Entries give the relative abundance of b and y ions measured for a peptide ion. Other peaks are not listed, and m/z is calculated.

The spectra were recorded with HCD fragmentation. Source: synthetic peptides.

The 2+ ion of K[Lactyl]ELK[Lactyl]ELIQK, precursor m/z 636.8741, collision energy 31
(147.113,52) <y1>
(275.171,47) <y2>
(322.187,2) <b4++>
(330.166,100) <b2>
(386.708,1) <b5++>
(388.255,34) <y3>
(415.753,2) <y6++>
(443.250,82) <b3>
(472.295,17) <y7++>
(499.792,1) <b7++>
(501.340,28) <y4>
(630.382,42) <y5>
(643.366,16) <b4>
(772.409,21) <b5>
(830.498,42) <y6>
(885.493,15) <b6>
(943.582,86) <y7>
(998.577,6) <b7>
(1072.625,32) <y8>
(1126.635,1) <b8>

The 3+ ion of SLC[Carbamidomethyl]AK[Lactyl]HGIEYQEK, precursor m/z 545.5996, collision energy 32
(147.113,96) <y1>
(201.123,100) <b2>
(276.155,21) <y2>
(316.657,6) <b5++>
(385.187,3) <b6++>
(404.214,19) <y3>
(502.246,39) <y8++>
(567.277,27) <y4>
(602.304,60) <y9++>
(637.822,45) <y10++>
(696.320,45) <y5>
(809.404,7) <y6>
(866.425,38) <y7>
(1003.484,28) <y8>
(1203.600,7) <y9>

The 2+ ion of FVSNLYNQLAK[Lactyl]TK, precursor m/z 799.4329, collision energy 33
(147.113,25) <y1>
(247.144,60) <b2>
(248.160,34) <y2>
(334.176,9) <b3>
(448.219,10) <b4>
(448.277,55) <y3>
(519.314,65) <y4>
(561.303,16) <b5>
(632.398,26) <y5>
(760.456,19) <y6>
(874.499,70) <y7>
(966.468,9) <b8>
(1037.563,100) <y8>
(1150.647,21) <y9>
(1264.690,9) <y10>
(1351.722,54) <y11>

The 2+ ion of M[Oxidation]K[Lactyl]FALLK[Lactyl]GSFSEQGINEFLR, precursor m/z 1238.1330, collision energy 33
(175.119,27) <y1>
(288.203,7) <y2>
(348.159,84) <b2>
(435.271,18) <y3>
(495.227,73) <b3>
(564.314,8) <y4>
(566.264,42) <b4>
(678.357,18) <y5>
(679.348,19) <b5>
(791.441,6) <y6>
(792.432,7) <b6>
(848.462,22) <y7>
(955.505,31) <y16++>
(976.521,26) <y8>
(1105.564,12) <y9>
(1192.596,24) <y10>
(1339.664,16) <y11>
(1426.696,18) <y12>
(1483.718,100) <y13>
(1683.834,57) <y14>
(1684.825,43) <b14>
(1796.918,31) <y15>
(1797.909,30) <b15>
(1910.002,11) <y16>
(1981.039,8) <y17>

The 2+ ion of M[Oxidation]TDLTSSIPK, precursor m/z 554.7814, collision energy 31
(147.113,55) <y1>
(244.166,100) <y2>
(249.090,25) <b2>
(357.250,8) <y3>
(364.117,10) <b3>
(444.282,2) <y4>
(477.201,3) <b4>
(531.314,29) <y5>
(578.249,9) <b5>
(632.361,35) <y6>
(745.445,11) <y7>
(860.472,35) <y8>
(961.520,4) <y9>

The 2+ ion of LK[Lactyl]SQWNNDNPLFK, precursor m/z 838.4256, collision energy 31
(147.113,24) <y1>
(294.181,47) <y2>
(314.207,100) <b2>
(401.239,26) <b3>
(407.265,6) <y3>
(415.214,1) <b6++>
(481.241,1) <y8++>
(504.318,47) <y4>
(529.298,9) <b4>
(586.770,2) <b9++>
(618.361,25) <y5>
(715.377,5) <b5>
(733.388,11) <y6>
(765.373,1) <b12++>
(829.420,5) <b6>
(847.431,15) <y7>
(943.463,2) <b7>
(961.474,33) <y8>
(1147.553,40) <y9>
(1172.533,4) <b9>
(1269.586,2) <b10>
(1275.612,10) <y10>
(1362.644,53) <y11>

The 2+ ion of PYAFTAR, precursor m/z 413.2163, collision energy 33
(175.119,49) <y1>
(246.156,5) <y2>
(261.123,18) <b2>
(332.160,4) <b3>
(347.204,9) <y3>
(494.272,19) <y4>
(565.309,100) <y5>
(728.373,84) <y6>

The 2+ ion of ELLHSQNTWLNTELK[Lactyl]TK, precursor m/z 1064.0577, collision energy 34
(147.113,77) <y1>
(243.134,50) <b2>
(248.160,100) <y2>
(448.277,90) <y3>
(493.277,74) <b4>
(561.361,45) <y4>
(580.309,32) <b5>
(690.403,31) <y5>
(791.451,41) <y6>
(822.410,42) <b7>
(886.452,73) <y14++>
(905.494,64) <y7>
(1018.578,45) <y8>
(1109.537,34) <b9>
(1222.621,47) <b10>
(1336.664,27) <b11>
(1419.748,34) <y11>
(1634.838,73) <y13>

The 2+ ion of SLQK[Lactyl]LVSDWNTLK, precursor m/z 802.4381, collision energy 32
(147.113,37) <y1>
(201.123,44) <b2>
(260.197,24) <y2>
(329.182,100) <b3>
(361.245,16) <y3>
(475.287,22) <y4>
(529.298,78) <b4>
(565.298,3) <b9++>
(622.320,1) <b10++>
(642.382,27) <b5>
(661.367,23) <y5>
(702.380,8) <y11++>
(741.451,5) <b6>
(776.394,17) <y6>
(828.483,2) <b7>
(863.426,62) <y7>
(943.509,4) <b8>
(962.494,75) <y8>
(1075.578,54) <y9>
(1129.589,2) <b9>
(1275.694,22) <y10>
(1403.753,2) <y11>

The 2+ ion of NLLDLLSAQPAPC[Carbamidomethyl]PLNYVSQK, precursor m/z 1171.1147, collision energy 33
(147.113,6) <y1>
(228.134,37) <b2>
(341.218,30) <b3>
(362.203,22) <y3>
(456.245,58) <b4>
(461.272,10) <y4>
(569.329,31) <b5>
(624.335,10) <y5>
(682.413,11) <b6>
(738.378,18) <y6>
(948.515,39) <y8>
(1108.546,8) <y9>
(1205.598,62) <y10>
(1276.635,9) <y11>
(1373.688,100) <y12>
(1572.784,7) <y14>
(1659.816,14) <y15>
(1772.900,6) <y16>

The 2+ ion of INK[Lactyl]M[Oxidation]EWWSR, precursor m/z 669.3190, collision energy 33
(175.119,55) <y1>
(228.134,31) <b2>
(262.151,64) <y2>
(382.180,1) <y5++>
(428.250,46) <b3>
(448.230,83) <y3>
(555.755,34) <y7++>
(575.286,4) <b4>
(612.777,11) <y8++>
(634.310,79) <y4>
(704.328,3) <b5>
(763.352,100) <y5>
(890.408,4) <b6>
(910.388,85) <y6>
(1110.504,56) <y7>
(1224.547,35) <y8>